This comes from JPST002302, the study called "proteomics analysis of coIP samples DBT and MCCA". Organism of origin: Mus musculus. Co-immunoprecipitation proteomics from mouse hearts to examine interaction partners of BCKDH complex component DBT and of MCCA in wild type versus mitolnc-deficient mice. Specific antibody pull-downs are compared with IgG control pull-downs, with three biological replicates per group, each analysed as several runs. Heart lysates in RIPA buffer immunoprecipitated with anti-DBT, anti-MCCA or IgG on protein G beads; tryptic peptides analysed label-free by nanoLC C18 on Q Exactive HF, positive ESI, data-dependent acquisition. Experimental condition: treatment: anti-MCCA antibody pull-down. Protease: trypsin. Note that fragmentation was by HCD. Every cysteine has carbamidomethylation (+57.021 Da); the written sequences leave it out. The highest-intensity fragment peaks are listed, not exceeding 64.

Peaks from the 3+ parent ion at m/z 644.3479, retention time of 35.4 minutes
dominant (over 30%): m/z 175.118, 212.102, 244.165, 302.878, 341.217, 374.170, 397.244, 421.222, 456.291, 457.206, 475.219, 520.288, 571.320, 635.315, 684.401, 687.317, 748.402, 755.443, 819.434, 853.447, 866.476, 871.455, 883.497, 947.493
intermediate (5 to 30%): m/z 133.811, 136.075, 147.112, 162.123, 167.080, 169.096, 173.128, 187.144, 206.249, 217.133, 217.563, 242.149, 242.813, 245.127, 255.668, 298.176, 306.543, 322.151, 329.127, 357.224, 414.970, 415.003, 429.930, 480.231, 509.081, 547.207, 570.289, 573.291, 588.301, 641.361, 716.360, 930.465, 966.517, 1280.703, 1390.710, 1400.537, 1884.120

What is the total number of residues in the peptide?
Length: 17 residues.

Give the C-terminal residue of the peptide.
R, arginine.

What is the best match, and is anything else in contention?
LPSVPFETIQALDVVM[Oxidation]R - 0.99

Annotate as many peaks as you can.
175.118 is y1, 298.176 is b3, 322.151 is y2, 357.224 is y3-CH4SO, 374.170 is PFE internal, 397.244 is b4, 421.222 is y3, 456.291 is y4-CH4SO, 475.219 is PFET internal, 520.288 is y4, 571.320 is y5-CH4SO, 588.301 is PFETI internal, 635.315 is y5, 641.361 is b6, 684.401 is y6-CH4SO, 716.360 is PFETIQ internal, 748.402 is y6, 755.443 is y7-CH4SO, 819.434 is y7, 853.447 is b8-H2O, 871.455 is b8, 883.497 is y8-CH4SO, 930.465 is y8-NH3, 947.493 is y8, 966.517 is b9-H2O

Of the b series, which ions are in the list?
b3, b4, b6 and b8.